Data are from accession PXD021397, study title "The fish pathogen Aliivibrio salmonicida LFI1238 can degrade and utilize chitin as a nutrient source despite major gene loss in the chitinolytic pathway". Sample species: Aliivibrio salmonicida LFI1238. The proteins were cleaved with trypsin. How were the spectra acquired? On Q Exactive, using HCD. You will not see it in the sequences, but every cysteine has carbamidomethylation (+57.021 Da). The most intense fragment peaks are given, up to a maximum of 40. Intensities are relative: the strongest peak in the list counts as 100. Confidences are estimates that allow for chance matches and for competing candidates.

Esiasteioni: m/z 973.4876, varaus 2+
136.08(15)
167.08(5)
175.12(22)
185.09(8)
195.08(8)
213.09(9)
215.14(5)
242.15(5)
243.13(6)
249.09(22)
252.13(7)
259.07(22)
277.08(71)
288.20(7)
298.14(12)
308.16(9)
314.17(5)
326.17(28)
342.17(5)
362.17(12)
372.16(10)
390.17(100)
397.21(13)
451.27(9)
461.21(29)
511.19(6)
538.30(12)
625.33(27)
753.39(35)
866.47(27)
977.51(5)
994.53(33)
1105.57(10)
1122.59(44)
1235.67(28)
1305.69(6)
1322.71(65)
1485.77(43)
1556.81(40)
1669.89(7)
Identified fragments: y1+ = 175.12, y2+ = 288.20, y3+ = 451.27, y4+ = 538.30, y5+ = 625.33, y6+ = 753.39, y7+ = 866.47, y8+ = 994.53, y9+ = 1122.59, y10+ = 1235.67, y11+ = 1322.71, y12+ = 1485.77, y13+ = 1556.81, y14+ = 1669.89, b2+ = 277.08, b3+ = 390.17, b4+ = 461.21, y8-NH3+ = 977.51, y9-NH3+ = 1105.57, y11-NH3+ = 1305.69, b2-CH4SO+ = 213.09, b2-H2O+ = 259.07, b3-CH4SO+ = 326.17, b3-H2O+ = 372.16, b4-CH4SO+ = 397.21, a2+ = 249.09, a3+ = 362.17, int. EI-CO = 215.14, int. LQ = 242.15, int. EI = 243.13, int. EIA = 314.17, immonium Y = 136.08
Possible identities:
* M[Oxidation]EIAYSLQQIQSSYIR (confident)
Molecular formula: C85H136N22O28S
Precursor error: -0.4 ppm
Explained intensity: 93%
Cleavages seen: 14 of 15
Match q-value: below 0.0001
From protein: Aminotransferase (VSAL_II0078, B6EQ64)
Taxon: Aliivibrio salmonicida
Order not shown by the fragments: M1-E2